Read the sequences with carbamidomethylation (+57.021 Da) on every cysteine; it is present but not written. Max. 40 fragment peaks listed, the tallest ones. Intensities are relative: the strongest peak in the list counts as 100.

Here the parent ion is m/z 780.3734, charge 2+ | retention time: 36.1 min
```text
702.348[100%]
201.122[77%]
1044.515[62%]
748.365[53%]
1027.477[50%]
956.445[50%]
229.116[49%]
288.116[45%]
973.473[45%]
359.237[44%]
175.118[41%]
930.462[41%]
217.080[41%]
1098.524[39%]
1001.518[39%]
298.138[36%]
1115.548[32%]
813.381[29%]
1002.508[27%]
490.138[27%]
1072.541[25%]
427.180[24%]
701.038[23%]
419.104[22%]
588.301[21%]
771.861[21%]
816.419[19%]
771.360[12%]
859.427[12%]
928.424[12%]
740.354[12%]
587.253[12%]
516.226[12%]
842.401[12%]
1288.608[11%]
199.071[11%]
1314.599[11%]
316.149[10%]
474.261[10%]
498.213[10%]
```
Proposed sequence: DLSEAANR[+0.9840]NNDALR
Est. probability: 95%
PTMs: citrullination on R8
Formula: C61H102N22O26
Mass error: -0.8 ppm
Protein match: Vimentin (VIM, P08670)
Location: 297-310
Observed mass: 1558.732 Da
Residues the ladder does not order: D1-L2, A12-L13
What each peak is: 175.118 is y_1, 199.071 is int SE-H2O, 201.122 is a_2, 217.080 is int SE, 229.116 is b_2, 288.116 is int SEA, 298.138 is b_3-H2O, 316.149 is b_3, 359.237 is y_3, 427.180 is b_4-H2O, 474.261 is y_4, 498.213 is b_5-H2O, 516.226 is b_5, 588.301 is y_5, 702.348 is y_6, 771.360 is p-H2O^2, 771.861 is p-NH3^2, 842.401 is y_7-NH3, 859.427 is y_7, 956.445 is y_8-NH3, 973.473 is y_8, 1027.477 is y_9-NH3, 1044.515 is y_9, 1098.524 is y_10-NH3, 1115.548 is y_10, 1314.599 is y_12-NH3

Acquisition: Sample: Homo sapiens. Sample details: material: monocyte culture supernatant (secretome); method: SDS-PAGE in-gel digest, nanoLC-MS/MS Q Exactive HCD, label-free. Method used for fragmentation: HCD.